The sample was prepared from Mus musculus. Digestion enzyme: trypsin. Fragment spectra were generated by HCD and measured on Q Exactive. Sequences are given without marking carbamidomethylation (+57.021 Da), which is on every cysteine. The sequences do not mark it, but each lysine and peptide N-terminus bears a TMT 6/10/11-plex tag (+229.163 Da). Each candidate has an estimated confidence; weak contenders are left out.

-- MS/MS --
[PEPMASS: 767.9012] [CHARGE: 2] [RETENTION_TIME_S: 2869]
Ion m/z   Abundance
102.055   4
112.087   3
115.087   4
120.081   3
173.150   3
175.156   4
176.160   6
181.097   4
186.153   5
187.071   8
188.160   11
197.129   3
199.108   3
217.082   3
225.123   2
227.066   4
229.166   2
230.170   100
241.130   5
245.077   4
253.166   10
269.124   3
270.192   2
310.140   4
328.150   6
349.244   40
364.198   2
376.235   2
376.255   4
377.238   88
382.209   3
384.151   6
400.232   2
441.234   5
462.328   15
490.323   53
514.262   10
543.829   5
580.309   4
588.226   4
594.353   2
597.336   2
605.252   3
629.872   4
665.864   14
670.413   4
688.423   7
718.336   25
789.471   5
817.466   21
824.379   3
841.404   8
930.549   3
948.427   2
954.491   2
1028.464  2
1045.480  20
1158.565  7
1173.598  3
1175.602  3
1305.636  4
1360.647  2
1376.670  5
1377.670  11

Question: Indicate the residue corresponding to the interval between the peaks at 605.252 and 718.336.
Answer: Peak-to-peak difference 113.084; matches leucine or isoleucine (L/I), residue mass 113.084.

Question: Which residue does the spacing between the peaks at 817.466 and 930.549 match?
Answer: The gap comes to 113.083. The residue that fits is leucine or isoleucine (L/I), residue mass 113.084.

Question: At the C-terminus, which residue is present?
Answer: Glycine (G)

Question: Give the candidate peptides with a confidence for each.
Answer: FLPTELREDEG
Conf.: near certain
Alternatives: none found

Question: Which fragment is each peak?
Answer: 102.055: imm. E; 112.087: imm. R-NH3; 120.081: imm. F; 181.097: int PT-H2O; 187.071: y2-H2O; 199.108: int PT; 217.082: int ED-CO; 227.066: int ED-H2O; 230.170: intact tag; 245.077: int ED; 270.192: int LR; 310.140: int PTE-H2O; 328.150: int PTE; 349.244: a1; 377.238: b1; 441.234: int LPTE; 462.328: a2; 490.323: b2; 514.262: int LRED; 543.829: b7^2; 588.226: y5-NH3; 597.336: int PTELR; 605.252: y5; 665.864: b9^2; 670.413: b4-H2O; 688.423: b4; 718.336: y6; 789.471: a5; 817.466: b5; 930.549: b6; 948.427: y8; 1045.480: y9; 1158.565: y10

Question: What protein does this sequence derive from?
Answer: Talin 2 (Tln2, A0A1L1SQ51), residues 2534 to 2544.

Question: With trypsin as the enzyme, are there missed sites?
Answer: 1 altogether: after R7.

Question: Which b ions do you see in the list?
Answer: b1, b2, b4, b5, b6, b7 and b9.

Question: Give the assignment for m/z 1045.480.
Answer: The ion observed at m/z 1045.480 is y9. It represents the last 9 residues (PTELREDEG), charge 1+.